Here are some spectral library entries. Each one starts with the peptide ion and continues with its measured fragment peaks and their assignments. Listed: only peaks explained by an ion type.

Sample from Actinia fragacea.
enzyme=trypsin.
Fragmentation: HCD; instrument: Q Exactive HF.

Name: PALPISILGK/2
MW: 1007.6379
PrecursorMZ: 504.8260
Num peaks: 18
129.10 16 y1-H2O
130.09 8 y1-NH3
141.10 24 a2
147.11 16 y1
169.10 100 b2
183.11 7 int(IS-H2O)
183.15 8 int(LP-CO)
201.12 8 int(IS)
204.13 6 y2
211.14 11 int(LP)
282.18 22 b3
298.17 9 int(PIS)
317.22 13 y3
364.24 11 y7^2+
411.26 11 int(LPIS)
430.30 7 y4
517.33 9 y5
727.47 55 y7
Chance of being right: 0.99

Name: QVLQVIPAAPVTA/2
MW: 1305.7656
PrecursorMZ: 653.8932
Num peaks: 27
101.07 17 a1
169.10 21 int(PA)
169.13 68 int(PV-CO)
173.09 21 y2-H2O
191.10 100 y2
197.13 78 int(PV)
200.14 22 a2
201.12 19 int(VT)
228.13 29 b2
240.13 42 int(PAA)
242.15 30 int(LQ)
280.17 14 int(PVT-H2O)
298.18 44 int(PVT)
324.19 14 b3-NH3
341.22 65 b3
369.21 27 y4-H2O
387.22 79 y4
436.26 17 int(PAAPV)
440.29 12 int(VLQV)
452.25 25 b4-NH3
469.28 27 b4
550.34 15 b5-H2O
551.32 33 b5-NH3
568.35 47 b5
626.35 31 y7
681.43 45 b6
920.56 44 b9
Chance of being right: 0.99

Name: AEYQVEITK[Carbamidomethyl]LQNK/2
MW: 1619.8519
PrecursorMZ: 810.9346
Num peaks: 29
101.07 12 immonium Q
129.10 19 y1-H2O
136.08 84 immonium Y
147.11 9 y1
173.09 16 a2
201.09 50 b2
261.16 22 y2
292.13 92 int(YQ)
364.15 24 b3
372.19 10 y3-NH3
389.21 14 y3
391.20 9 int(YQV)
421.17 9 int(EYQ)
492.21 30 b4
502.30 26 y4
591.28 15 b5
620.36 10 y10-H2O^2+
620.85 17 y10-NH3^2+
687.41 20 y5
710.90 17 y11^2+
711.40 17 y11^2+ 13C
771.44 9 y6-NH3
788.46 52 y6
901.55 46 y7
1012.58 12 y8-H2O
1030.59 100 y8
1129.66 73 y9
1240.69 9 y10-NH3
1257.71 13 y10
Chance of being right: 0.90

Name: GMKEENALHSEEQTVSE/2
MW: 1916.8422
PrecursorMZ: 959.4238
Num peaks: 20
110.07 19 immonium H
235.09 59 y2
446.21 18 b4
575.25 13 b5
678.30 24 b12^2+
742.33 43 b13^2+
760.33 16 b7
783.85 100 b14-H2O^2+
792.85 61 b14^2+
833.38 35 b15-H2O^2+
842.39 35 b15^2+
873.41 22 b8
885.90 13 b16^2+
886.40 16 b16^2+ 13C
1010.47 44 b9
1045.44 21 y9
1097.50 13 b10
1226.54 17 b11
1355.59 19 b12
1483.65 20 b13
Chance of being right: 0.90